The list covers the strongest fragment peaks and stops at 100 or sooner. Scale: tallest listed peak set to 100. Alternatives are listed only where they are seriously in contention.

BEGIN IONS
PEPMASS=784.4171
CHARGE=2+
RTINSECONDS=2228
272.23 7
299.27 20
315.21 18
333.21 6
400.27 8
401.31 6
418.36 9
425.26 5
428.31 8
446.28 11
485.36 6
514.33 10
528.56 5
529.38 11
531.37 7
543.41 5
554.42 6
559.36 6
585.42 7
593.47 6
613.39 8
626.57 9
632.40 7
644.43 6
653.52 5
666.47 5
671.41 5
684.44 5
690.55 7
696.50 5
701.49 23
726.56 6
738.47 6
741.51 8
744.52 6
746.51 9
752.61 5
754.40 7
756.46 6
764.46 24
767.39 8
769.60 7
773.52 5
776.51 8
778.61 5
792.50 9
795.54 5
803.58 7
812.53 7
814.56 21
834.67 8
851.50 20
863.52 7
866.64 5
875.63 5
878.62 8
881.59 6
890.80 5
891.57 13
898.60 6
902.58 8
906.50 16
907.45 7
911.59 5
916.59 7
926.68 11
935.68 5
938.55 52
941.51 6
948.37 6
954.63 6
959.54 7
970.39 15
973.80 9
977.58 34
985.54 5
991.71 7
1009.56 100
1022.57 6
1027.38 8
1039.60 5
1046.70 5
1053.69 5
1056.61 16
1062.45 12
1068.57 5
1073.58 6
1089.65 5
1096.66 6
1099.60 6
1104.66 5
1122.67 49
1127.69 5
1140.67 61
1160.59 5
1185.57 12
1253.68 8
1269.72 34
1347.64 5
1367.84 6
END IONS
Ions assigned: 272.23 -> y(2); 299.27 -> b(3); 418.36 -> a(4); 428.31 -> b(4)-H2O; 446.28 -> b(4); 531.37 -> a(5); 559.36 -> b(5); 613.39 -> b(6)-NH3; 626.57 -> y(11)-H2O^2; 746.51 -> y(6)-H2O; 764.46 -> y(6); 851.50 -> y(7); 938.55 -> y(8); 985.54 -> b(10)-NH3; 1009.56 -> y(9); 1104.66 -> y(10)-H2O; 1122.67 -> y(10); 1269.72 -> y(11)
Candidate sequences: {"LGQFIASSPTFFPR": "near certain, 99%"}
PTMs: none | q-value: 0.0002 | Measured neutral mass: 1566.820 Da | Residues the ladder does not order: L1-Q3, P9-F12, P13-R14

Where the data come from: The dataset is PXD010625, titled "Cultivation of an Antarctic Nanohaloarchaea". Sample conditions: run type: fraction series; organism: Candidatus Nanohaloarchaeum antarcticus with Halorubrum lacusprofundi (enrichment co-culture); material: cells (whole cell protein extract); extract: SDS-PAGE gel slice, in-gel trypsin digest; fraction: gel slice 52-95 kDa. Proteolysis was carried out with trypsin. MS instrument: Orbitrap Fusion Lumos. Fragment masses are of low resolution, good to about 0.5 m/z.